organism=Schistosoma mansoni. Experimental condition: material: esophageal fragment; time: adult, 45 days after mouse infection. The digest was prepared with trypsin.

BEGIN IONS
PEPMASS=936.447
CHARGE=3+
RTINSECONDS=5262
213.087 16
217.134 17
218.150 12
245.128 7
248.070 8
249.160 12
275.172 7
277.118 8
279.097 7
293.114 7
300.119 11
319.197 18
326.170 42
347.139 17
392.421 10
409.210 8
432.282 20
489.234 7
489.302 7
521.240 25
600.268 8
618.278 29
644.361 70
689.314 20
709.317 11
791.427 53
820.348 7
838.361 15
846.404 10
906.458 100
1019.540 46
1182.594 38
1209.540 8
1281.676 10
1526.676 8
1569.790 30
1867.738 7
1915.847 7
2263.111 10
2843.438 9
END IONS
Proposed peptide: STEPFFEPIDYEAVYLDFPDLTAK - highly likely
Molecular formula: C133H187N25O42
Explained intensity: 79%
Bonds covered: 11 of 23
Measured neutral mass: 2806.319 Da
Order not fixed by the main ion series: S1-F6, P8-A13, P19-D20, A23-K24
Ions assigned:
| m/z | ion |
|---|---|
| 213.087 | int(PD) |
| 217.134 | int(PF-28) |
| 218.150 | y2 |
| 245.128 | int(PF) |
| 277.118 | int(FE) |
| 279.097 | int(DY) |
| 293.114 | int(YE) |
| 300.119 | b3-18 |
| 319.197 | y3 |
| 326.170 | int(PID) |
| 432.282 | y4 |
| 489.234 | int(PIDY) |
| 521.240 | int(EPFF) |
| 618.278 | int(PIDYE) |
| 644.361 | y6 |
| 689.314 | int(PIDYEA) |
| 709.317 | b6 |
| 791.427 | y7 |
| 820.348 | b7-18 |
| 838.361 | b7 |
| 906.458 | y8 |
| 1019.540 | y9 |
| 1182.594 | y10 |
| 1281.676 | y11 |
| 1526.676 | b13 |